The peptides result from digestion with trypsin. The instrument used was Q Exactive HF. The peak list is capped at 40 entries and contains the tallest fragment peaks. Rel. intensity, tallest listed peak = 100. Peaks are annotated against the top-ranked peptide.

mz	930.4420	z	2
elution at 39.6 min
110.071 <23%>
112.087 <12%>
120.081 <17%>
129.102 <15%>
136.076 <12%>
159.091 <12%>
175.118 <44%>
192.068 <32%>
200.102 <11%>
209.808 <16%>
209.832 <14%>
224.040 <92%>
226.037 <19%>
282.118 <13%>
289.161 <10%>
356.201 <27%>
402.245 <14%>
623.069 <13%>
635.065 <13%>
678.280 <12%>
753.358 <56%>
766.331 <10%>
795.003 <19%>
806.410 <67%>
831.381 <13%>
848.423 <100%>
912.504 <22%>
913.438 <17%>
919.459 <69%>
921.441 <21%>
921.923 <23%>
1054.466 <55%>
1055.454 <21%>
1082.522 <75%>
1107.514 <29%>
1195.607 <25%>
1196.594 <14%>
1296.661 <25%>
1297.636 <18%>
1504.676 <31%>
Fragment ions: y1+ +R at 175.118 | y3+ +NL at 402.245 | y7+ at 806.410 | y8+ +D at 921.441 | y9+ +W at 1107.514 | y13+ at 1504.676 | b2+ +AQ at 200.102 | b3+ +R at 356.201 | b7+ at 753.358 | b9+ +WD at 1054.466 | precursor-NH3++ at 921.923 | Imm-R-NH3 at 112.087 | Imm-F at 120.081 | Imm-W at 159.091
ID: AQRPANDWDGFAENLR [90%]
Formula: C80H118N26O26; Bonds covered: 7 of 15; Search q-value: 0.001